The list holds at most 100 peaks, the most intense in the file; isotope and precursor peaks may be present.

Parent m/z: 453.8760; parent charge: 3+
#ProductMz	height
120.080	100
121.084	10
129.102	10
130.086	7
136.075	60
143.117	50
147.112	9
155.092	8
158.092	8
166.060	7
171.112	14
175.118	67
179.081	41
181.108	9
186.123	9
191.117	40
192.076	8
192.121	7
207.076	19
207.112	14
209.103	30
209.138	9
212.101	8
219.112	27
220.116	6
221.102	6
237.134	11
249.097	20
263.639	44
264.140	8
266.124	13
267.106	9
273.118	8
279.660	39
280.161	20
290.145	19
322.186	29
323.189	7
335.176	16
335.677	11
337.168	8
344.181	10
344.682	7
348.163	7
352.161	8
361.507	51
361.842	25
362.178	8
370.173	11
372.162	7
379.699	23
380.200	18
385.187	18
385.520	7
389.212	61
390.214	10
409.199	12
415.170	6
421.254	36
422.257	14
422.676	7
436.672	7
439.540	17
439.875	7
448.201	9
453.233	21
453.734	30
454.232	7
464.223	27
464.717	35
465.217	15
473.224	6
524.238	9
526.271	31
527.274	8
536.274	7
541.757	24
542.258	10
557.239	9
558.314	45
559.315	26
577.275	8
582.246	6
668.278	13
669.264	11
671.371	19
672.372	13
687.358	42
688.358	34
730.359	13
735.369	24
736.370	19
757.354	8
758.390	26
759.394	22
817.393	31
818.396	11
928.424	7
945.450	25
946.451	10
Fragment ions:
175.118	y(1) +R
290.145	y(2) +D
389.212	y(3) +V
526.271	y(4) +H
263.639	y(4)²⁺
730.359	y(6) +GF
817.393	y(7) +S
409.199	y(7)²⁺
945.450	y(8) +Q
473.224	y(8)²⁺
541.757	y(9)²⁺ +H
361.507	y(9)³⁺
577.275	y(10)²⁺ +A
385.187	y(10)³⁺
207.076	b(1) +(carb)-Y
415.170	b(3) +AH
158.092	y(1)-NH3
273.118	y(2)-NH3
928.424	y(8)-NH3
464.223	y(8)-H2O²⁺
464.717	y(8)-NH3²⁺
669.264	b(6)-H2O
179.081	a(1)
448.201	prec-NH3³⁺
181.108	int AH-CO
209.103	int AH
209.138	int HV-CO
237.134	int HV
266.124	int HQ
352.161	int HVD
120.080	imm. F
136.075	imm. Y
121.084	imm. F+i
264.140	y(4)²⁺+i
361.842	y(9)³⁺+i
362.178	y(9)³⁺+2i
385.520	y(10)³⁺+i
390.214	y(3)+i
465.217	y(8)-NH3²⁺+i
527.274	y(4)+i
542.258	y(9)²⁺+i
818.396	y(7)+i
946.451	y(8)+i
Peptide matches:
  (carb)-YAHQSGFHVDR, probability 99%
Modifications: carbamylation on the N-terminus
Formula: C59H82N20O18
Calculated monoisotopic mass: 1358.6116 Da
Precursor error: -4.0 ppm
Bonds covered: 9 of 10
Precursor neutral mass: 1358.606 Da

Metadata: The sample was taken from Homo sapiens. HEK293 protein digest; peptides focused on 7 cm IPG strips (pH 3-10 linear or other gradients), strips cut into pieces, peptides eluted and analysed by LC-MS/MS on a Q Exactive. Sample conditions: run type: fraction series; strain: HEK293; material: cells; dose: 1 mg peptide; fraction: 04. Peptides were produced with trypsin as the protease. MS/MS fragmentation: HCD.